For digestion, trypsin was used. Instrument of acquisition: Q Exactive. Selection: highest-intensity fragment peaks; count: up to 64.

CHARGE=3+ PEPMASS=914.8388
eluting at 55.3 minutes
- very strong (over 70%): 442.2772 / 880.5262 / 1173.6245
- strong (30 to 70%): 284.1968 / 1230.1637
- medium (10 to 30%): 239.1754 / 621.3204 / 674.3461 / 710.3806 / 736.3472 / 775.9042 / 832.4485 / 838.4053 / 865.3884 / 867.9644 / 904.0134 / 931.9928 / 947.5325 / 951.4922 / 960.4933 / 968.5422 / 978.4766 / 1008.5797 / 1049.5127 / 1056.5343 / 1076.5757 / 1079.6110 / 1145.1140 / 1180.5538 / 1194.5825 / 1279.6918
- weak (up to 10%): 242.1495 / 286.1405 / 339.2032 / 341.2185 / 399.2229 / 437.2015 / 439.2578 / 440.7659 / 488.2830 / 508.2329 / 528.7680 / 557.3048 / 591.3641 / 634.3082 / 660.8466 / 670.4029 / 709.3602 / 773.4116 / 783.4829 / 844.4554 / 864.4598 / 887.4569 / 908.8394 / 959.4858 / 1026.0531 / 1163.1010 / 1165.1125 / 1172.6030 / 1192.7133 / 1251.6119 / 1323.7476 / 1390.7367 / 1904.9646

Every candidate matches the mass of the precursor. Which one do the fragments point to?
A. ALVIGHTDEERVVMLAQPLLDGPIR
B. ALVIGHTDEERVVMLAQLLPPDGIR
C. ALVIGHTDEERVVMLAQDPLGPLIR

Answer: A (ALVIGHTDEERVVMLAQPLLDGPIR). How many b and y ions match? 25 for A, 23 for B and 22 for C.

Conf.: high, 99%
Ion assignments: 284.1968 b3 | 286.1405 int. LDG | 339.2032 int. QPL | 399.2229 int. LLDG | 439.2578 int. PLLD | 440.7659 y8 2+ | 442.2772 y4 | 557.3048 y5 | 591.3641 b6 | 660.8466 b12 2+ | 710.3806 b13 2+ | 775.9042 b14 2+ | 783.4829 y7 | 832.4485 b15 2+ | 867.9644 b16 2+ | 880.5262 y8 | 904.0134 y16 2+ | 908.8394 parent-H2O 3+ | 931.9928 b17 2+ | 968.5422 y17 2+ | 1008.5797 y9 | 1026.0531 y18 2+ | 1076.5757 y19 2+ | 1079.6110 y10 | 1145.1140 y20 2+ | 1165.1125 y21-NH3 2+ | 1173.6245 y21 2+ | 1192.7133 y11 | 1230.1637 y22 2+ | 1279.6918 y23 2+ | 1323.7476 y12
Apparently also in the isolation window: LSGSHAGVEIGADGPSQMALEDLAMMR/3 at m/z 915.10, with 437.2015 y3 | 621.3204 y5 | 709.3602 b8 | 736.3472 y6 | 838.4053 b9 | 865.3884 y7 | 951.4922 b10 | 978.4766 y8 | 1049.5127 y9 | 1180.5538 y10 | 1194.5825 b13